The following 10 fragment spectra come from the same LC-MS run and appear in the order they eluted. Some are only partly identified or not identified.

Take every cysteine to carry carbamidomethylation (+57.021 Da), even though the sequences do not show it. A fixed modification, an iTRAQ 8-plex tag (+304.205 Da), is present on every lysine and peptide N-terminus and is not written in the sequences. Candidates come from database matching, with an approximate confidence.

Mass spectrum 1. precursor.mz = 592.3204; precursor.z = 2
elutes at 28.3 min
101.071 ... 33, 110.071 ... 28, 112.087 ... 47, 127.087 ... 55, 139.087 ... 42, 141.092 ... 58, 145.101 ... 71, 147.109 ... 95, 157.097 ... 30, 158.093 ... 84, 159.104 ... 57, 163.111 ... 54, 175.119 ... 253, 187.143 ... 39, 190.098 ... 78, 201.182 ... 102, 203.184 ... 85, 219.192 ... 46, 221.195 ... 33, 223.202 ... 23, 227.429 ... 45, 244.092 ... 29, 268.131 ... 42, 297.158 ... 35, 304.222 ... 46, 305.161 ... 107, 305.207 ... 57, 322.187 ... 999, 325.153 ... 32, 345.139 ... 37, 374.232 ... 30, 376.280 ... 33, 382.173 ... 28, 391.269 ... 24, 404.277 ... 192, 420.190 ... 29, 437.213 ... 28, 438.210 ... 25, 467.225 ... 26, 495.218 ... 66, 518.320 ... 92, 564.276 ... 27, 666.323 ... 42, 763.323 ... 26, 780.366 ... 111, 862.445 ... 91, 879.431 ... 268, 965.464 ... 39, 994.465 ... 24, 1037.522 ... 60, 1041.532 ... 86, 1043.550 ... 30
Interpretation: VNTQDFR (confidence 0.95)
PTMs: only the fixed ones; Calculated mass: 1182.6300 Da; Matched intensity: 56%; Cleavages seen: 5 of 6; Precursor neutral mass: 1182.626 Da; Order not shown by the fragments: T3-Q4
Assigned peaks: 101.071 is immonium Q, 112.087 is immonium R-NH3, 158.093 is y1-NH3, 175.119 is y1, 244.092 is internal-QD, 305.161 is y2-NH3, 322.187 is y2, 325.153 is y5-NH3(2+), 345.139 is internal-TQD, 376.280 is a1, 382.173 is y6-NH3(2+), 404.277 is b1, 420.190 is y3-NH3, 437.213 is y3, 518.320 is b2, 666.323 is y5, 763.323 is y6-NH3, 780.366 is y6, 862.445 is b5

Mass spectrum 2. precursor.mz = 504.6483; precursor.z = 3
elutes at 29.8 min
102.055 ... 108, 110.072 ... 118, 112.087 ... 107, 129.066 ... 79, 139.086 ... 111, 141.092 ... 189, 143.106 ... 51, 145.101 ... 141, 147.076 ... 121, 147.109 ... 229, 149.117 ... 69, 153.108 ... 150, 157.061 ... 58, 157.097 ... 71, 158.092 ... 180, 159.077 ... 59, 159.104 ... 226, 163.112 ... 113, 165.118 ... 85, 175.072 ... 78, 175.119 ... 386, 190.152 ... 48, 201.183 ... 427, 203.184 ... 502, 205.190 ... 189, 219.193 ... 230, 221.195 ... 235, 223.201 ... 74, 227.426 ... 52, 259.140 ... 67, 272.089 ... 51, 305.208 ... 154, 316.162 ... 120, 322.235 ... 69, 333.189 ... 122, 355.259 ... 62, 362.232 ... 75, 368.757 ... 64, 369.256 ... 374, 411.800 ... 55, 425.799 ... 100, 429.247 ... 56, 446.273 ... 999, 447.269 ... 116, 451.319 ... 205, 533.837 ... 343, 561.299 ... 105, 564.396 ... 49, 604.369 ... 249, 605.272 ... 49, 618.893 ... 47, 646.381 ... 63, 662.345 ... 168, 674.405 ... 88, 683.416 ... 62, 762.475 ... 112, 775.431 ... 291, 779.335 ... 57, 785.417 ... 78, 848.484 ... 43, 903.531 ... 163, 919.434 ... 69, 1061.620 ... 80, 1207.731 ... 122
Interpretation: KLTDIGTR (confidence 0.99)
PTMs: only the fixed ones; Calculated mass: 1510.9293 Da; Matched intensity: 37%; Cleavages seen: 7 of 7; Precursor neutral mass: 1510.923 Da; Order not shown by the fragments: none
Assigned peaks: 112.087 is immonium R-NH3, 158.092 is y1-NH3, 175.119 is y1, 259.140 is y2-NH3, 316.162 is y3-NH3, 333.189 is y3, 369.256 is b1(2+), 425.799 is b2(2+), 429.247 is y4-NH3, 446.273 is y4, 533.837 is b4(2+), 561.299 is y5, 618.893 is b6(2+), 662.345 is y6, 775.431 is y7

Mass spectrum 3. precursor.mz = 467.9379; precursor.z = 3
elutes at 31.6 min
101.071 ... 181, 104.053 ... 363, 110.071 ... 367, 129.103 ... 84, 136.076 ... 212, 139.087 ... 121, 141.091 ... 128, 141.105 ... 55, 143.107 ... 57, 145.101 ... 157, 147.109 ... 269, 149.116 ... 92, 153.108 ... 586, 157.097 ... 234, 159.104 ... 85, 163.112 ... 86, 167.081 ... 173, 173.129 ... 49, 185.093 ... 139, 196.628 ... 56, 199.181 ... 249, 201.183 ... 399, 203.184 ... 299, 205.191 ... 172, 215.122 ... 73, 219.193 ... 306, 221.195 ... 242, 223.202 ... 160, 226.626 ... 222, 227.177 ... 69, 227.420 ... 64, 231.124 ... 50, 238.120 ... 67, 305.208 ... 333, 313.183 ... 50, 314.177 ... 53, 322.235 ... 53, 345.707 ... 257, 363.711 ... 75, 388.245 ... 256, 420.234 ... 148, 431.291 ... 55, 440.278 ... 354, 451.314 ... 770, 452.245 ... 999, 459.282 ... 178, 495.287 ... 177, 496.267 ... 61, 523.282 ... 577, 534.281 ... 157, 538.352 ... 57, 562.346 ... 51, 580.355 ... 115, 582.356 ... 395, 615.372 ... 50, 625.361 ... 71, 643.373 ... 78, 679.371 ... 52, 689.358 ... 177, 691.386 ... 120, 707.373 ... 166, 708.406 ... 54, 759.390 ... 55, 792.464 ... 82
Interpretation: M(ox)APSIMK (confidence 0.99)
PTMs: oxidation on M1; Calculated mass: 1400.7981 Da; Matched intensity: 35%; Cleavages seen: 5 of 6; Precursor neutral mass: 1400.792 Da; Order not shown by the fragments: P3-S4
Assigned peaks: 104.053 is immonium M, 305.208 is tag ion, 451.314 is y1, 452.245 is b1, 459.282 is b2-CH4SO, 495.287 is a2, 523.282 is b2, 582.356 is y2, 679.371 is a4, 689.358 is b4-H2O, 707.373 is b4

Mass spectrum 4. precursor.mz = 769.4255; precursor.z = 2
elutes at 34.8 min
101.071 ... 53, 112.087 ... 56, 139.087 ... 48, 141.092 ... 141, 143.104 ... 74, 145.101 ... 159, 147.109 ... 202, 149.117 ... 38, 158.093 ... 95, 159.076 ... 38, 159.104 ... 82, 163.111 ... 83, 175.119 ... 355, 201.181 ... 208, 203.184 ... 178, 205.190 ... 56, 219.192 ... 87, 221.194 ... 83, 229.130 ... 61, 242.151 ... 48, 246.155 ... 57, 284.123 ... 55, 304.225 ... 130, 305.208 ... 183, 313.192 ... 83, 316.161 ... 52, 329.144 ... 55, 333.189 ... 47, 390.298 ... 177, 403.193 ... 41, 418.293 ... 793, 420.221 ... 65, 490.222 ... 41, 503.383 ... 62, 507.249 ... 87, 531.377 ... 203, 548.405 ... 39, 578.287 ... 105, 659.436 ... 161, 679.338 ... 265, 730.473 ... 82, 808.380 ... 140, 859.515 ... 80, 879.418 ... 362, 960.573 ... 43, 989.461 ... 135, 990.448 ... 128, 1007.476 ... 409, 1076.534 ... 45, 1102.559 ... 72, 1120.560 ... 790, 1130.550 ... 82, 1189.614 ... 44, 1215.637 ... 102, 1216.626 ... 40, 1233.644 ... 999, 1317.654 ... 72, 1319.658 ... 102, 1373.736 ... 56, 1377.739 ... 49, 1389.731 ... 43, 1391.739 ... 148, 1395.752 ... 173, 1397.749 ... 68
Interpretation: LLQAETASSSAR (confidence 0.99)
PTMs: only the fixed ones; Calculated mass: 1536.8414 Da; Matched intensity: 57%; Cleavages seen: 11 of 11; Source protein: Nuclear mitotic apparatus protein 1 (NUMA1, A0A452DV52); Taxon: Capra hircus; Precursor neutral mass: 1536.836 Da; Order not shown by the fragments: none
Assigned peaks: 101.071 is immonium Q, 112.087 is immonium R-NH3, 158.093 is y1-NH3, 159.076 is internal-AS, 175.119 is y1, 229.130 is y2-NH3, 242.151 is internal-LQ, 246.155 is y2, 316.161 is y3-NH3, 329.144 is internal-QAE, 333.189 is y3, 390.298 is a1, 403.193 is y4-NH3, 418.293 is b1, 420.221 is y4, 490.222 is y5-NH3, 503.383 is a2, 507.249 is y5, 531.377 is b2, 578.287 is y6, 659.436 is b3, 679.338 is y7, 730.473 is b4, 808.380 is y8, 859.515 is b5, 879.418 is y9, 960.573 is b6, 989.461 is y10-H2O, 990.448 is y10-NH3, 1007.476 is y10, 1102.559 is y11-H2O, 1120.560 is y11

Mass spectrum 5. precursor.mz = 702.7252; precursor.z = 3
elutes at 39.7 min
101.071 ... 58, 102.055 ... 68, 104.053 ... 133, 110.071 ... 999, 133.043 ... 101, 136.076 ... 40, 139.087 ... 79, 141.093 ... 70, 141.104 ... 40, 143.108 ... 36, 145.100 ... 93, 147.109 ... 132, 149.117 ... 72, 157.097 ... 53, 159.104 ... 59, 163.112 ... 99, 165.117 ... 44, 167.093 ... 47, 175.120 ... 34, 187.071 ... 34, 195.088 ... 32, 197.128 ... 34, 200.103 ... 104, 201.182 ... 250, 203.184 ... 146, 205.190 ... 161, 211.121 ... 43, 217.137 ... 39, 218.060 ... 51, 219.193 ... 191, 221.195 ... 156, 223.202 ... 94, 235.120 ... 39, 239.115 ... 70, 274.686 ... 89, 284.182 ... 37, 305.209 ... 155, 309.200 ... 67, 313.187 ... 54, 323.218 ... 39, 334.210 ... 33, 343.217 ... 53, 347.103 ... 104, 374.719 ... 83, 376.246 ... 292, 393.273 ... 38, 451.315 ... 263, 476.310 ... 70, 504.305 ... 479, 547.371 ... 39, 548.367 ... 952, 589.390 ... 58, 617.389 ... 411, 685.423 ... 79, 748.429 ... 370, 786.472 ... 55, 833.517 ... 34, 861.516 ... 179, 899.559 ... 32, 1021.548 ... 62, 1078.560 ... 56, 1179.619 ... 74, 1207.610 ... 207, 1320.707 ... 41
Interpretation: AQIMLCGEITHPK (confidence 0.99)
PTMs: only the fixed ones; Calculated mass: 2105.1587 Da; Matched intensity: 68%; Cleavages seen: 12 of 12; Precursor neutral mass: 2105.154 Da; Order not shown by the fragments: none
Assigned peaks: 101.071 is immonium Q, 102.055 is immonium E, 104.053 is immonium M, 110.071 is immonium H, 133.043 is immonium C(cam), 187.071 is internal-GE, 218.060 is internal-CG, 239.115 is internal-TH, 274.686 is y2(2+), 305.209 is tag ion, 343.217 is y3(2+), 347.103 is internal-CGE, 376.246 is b1, 451.315 is y1, 476.310 is a2, 504.305 is b2, 548.367 is y2, 589.390 is a3, 617.389 is b3, 685.423 is y3, 748.429 is b4, 786.472 is y4, 833.517 is a5, 861.516 is b5, 899.559 is y5, 1021.548 is b6, 1078.560 is b7, 1207.610 is b8, 1320.707 is b9

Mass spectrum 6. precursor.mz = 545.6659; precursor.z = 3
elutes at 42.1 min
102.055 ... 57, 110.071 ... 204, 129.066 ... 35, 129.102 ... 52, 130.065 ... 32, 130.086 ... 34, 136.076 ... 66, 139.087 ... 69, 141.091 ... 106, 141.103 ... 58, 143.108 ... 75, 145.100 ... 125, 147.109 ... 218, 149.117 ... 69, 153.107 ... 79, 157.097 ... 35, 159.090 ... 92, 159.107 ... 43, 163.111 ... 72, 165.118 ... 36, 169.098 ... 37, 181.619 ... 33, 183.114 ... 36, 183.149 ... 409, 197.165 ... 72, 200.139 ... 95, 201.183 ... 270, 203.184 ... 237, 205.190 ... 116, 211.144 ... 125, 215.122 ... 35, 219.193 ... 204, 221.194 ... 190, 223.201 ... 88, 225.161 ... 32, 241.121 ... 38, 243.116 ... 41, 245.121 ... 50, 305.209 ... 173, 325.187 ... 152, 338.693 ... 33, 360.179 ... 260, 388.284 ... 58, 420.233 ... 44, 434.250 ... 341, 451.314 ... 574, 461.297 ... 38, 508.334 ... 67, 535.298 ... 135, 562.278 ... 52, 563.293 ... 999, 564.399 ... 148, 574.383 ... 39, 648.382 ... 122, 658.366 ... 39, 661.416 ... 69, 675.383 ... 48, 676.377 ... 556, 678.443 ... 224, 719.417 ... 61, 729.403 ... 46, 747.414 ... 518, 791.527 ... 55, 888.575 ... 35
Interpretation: EEIAPINLK (confidence 0.50); or EEIAPINIK (confidence 0.50)
Leucine and isoleucine cannot be told apart here.
Precursor neutral mass: 1633.976 Da
Assigned peaks under the best match: 102.055 is immonium E, 169.098 is internal-AP, 183.149 is internal-PI-CO, 211.144 is internal-PI, 305.209 is tag ion, 325.187 is internal-PIN, 434.250 is b1, 451.314 is y1, 535.298 is a2, 563.293 is b2, 564.399 is y2, 648.382 is a3, 658.366 is b3-H2O, 661.416 is y3-NH3, 676.377 is b3, 678.443 is y3, 719.417 is a4, 729.403 is b4-H2O, 747.414 is b4, 791.527 is y4, 888.575 is y5

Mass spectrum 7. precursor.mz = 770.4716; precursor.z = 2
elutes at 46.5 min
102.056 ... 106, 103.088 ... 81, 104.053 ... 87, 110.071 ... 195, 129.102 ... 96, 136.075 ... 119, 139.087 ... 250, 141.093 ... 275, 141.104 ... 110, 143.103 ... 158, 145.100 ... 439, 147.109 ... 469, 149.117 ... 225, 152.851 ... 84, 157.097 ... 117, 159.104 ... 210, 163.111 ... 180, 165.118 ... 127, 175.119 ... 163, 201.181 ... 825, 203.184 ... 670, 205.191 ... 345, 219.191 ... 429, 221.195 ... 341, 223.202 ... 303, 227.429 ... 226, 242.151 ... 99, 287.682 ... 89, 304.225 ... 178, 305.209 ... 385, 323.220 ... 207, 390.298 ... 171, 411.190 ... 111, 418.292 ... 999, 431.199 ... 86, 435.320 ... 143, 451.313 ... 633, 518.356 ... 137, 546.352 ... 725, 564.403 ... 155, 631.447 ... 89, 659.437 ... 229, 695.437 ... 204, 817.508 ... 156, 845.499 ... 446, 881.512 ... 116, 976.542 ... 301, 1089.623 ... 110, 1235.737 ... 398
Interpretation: LQLGEMIK (confidence 0.99)
PTMs: only the fixed ones; Calculated mass: 1538.9316 Da; Matched intensity: 39%; Cleavages seen: 6 of 7; Precursor neutral mass: 1538.929 Da; Order not shown by the fragments: G4-E5
Assigned peaks: 102.056 is immonium E, 104.053 is immonium M, 305.209 is tag ion, 390.298 is a1, 418.292 is b1, 451.313 is y1, 518.356 is a2, 546.352 is b2, 564.403 is y2, 631.447 is a3, 659.437 is b3, 695.437 is y3, 817.508 is a5, 845.499 is b5, 881.512 is y5, 976.542 is b6, 1089.623 is b7

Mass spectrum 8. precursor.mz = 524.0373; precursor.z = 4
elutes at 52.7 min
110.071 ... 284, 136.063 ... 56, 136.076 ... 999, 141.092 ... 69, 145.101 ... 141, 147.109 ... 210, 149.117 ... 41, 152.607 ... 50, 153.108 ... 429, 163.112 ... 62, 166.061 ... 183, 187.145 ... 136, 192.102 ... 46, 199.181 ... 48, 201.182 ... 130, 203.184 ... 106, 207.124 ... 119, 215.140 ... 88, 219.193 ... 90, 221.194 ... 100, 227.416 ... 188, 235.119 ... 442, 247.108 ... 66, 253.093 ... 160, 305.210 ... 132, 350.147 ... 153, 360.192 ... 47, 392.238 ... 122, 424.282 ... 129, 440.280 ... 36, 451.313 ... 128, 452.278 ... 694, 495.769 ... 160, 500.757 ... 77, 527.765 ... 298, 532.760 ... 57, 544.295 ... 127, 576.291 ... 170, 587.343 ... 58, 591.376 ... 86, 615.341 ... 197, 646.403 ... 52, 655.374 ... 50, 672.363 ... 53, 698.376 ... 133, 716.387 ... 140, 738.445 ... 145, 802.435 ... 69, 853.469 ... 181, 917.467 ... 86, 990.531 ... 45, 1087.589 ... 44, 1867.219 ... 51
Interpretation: FYTLIPHDFGM(ox)K (confidence 0.99)
PTMs: oxidation on M11; Calculated mass: 2092.1277 Da; Matched intensity: 65%; Cleavages seen: 9 of 11; Precursor neutral mass: 2092.120 Da; Order not shown by the fragments: G10-M11
Assigned peaks: 110.071 is immonium H, 136.076 is immonium Y, 207.124 is internal-PH-CO, 235.119 is internal-PH, 253.093 is internal-HD, 305.210 is tag ion, 350.147 is internal-PHD, 424.282 is a1, 451.313 is y1, 452.278 is b1, 495.769 is y6-CH4SO(2+), 527.765 is y6(2+), 544.295 is y7-CH4SO(2+), 576.291 is y7(2+), 587.343 is a2, 591.376 is y3-CH4SO, 615.341 is b2, 655.374 is y3, 698.376 is b3-H2O, 716.387 is b3, 738.445 is y4-CH4SO, 802.435 is y4, 853.469 is y5-CH4SO, 917.467 is y5, 990.531 is y6-CH4SO

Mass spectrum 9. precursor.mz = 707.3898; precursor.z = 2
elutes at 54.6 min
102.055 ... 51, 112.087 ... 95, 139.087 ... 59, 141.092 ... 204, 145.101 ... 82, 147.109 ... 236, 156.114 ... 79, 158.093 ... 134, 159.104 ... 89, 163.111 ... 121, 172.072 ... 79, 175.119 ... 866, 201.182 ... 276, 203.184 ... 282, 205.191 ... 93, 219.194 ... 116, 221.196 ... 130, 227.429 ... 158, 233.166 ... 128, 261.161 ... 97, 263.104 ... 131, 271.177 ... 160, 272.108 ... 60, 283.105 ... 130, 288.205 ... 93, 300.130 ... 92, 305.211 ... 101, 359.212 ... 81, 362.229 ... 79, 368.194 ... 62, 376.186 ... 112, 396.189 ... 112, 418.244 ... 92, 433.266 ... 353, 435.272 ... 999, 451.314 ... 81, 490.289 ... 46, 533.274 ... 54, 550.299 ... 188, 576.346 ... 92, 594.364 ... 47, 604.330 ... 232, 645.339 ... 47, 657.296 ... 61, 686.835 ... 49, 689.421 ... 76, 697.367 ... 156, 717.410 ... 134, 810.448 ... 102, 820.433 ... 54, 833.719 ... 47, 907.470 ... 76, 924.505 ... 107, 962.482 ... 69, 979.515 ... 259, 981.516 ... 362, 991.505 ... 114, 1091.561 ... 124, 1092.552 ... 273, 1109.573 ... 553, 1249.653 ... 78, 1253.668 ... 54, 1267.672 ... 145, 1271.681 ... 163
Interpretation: QGNLFDFLR (confidence 0.99)
PTMs: only the fixed ones; Calculated mass: 1412.7719 Da; Matched intensity: 60%; Cleavages seen: 8 of 8; Precursor neutral mass: 1412.765 Da; Order not shown by the fragments: none
Assigned peaks: 112.087 is immonium R-NH3, 158.093 is y1-NH3, 172.072 is internal-GN, 175.119 is y1, 233.166 is internal-LF-CO, 261.161 is internal-LF, 263.104 is internal-FD, 271.177 is y2-NH3, 288.205 is y2, 305.211 is tag ion, 376.186 is internal-LFD, 418.244 is y3-NH3, 433.266 is b1, 435.272 is y3, 490.289 is b2, 533.274 is y4-NH3, 550.299 is y4, 576.346 is a3, 604.330 is b3, 689.421 is a4, 697.367 is y5, 717.410 is b4, 810.448 is y6, 907.470 is y7-NH3, 924.505 is y7, 962.482 is b6-NH3, 979.515 is b6, 981.516 is y8, 1109.573 is b7-NH3

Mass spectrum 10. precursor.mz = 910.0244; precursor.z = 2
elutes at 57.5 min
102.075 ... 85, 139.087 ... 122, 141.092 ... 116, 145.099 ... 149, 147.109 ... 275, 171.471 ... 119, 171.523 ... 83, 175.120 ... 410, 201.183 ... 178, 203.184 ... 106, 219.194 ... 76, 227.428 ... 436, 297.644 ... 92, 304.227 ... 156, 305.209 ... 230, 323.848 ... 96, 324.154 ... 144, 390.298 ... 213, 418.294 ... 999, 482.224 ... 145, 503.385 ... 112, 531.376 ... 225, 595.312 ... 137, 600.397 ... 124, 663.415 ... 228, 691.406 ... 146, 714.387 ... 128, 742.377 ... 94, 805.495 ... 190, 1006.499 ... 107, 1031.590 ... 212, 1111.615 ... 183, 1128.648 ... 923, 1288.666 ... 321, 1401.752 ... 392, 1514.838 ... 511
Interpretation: LLCPPETGLFLVR (confidence 0.99)
PTMs: only the fixed ones; Calculated mass: 1818.0380 Da; Matched intensity: 63%; Cleavages seen: 6 of 12; Source protein: Tyrosine-protein kinase (CSK, A0A452FQZ5); Taxon: Capra hircus; Precursor neutral mass: 1818.034 Da; Order not shown by the fragments: P5-E6, T7-V12
Assigned peaks: 175.120 is y1, 305.209 is tag ion, 324.154 is internal-PPE, 390.298 is a1, 418.294 is b1, 482.224 is internal-PPETG, 503.385 is a2, 531.376 is b2, 595.312 is internal-PPETGL, 663.415 is a3, 691.406 is b3, 805.495 is y7, 1031.590 is y9, 1111.615 is y10-NH3, 1128.648 is y10, 1288.666 is y11, 1401.752 is y12

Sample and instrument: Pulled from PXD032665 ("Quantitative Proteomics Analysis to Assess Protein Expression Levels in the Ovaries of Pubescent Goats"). The sample analysed here came from Capra hircus. Protease: trypsin. The mass spectrometer used for acquisition was Q Exactive HF.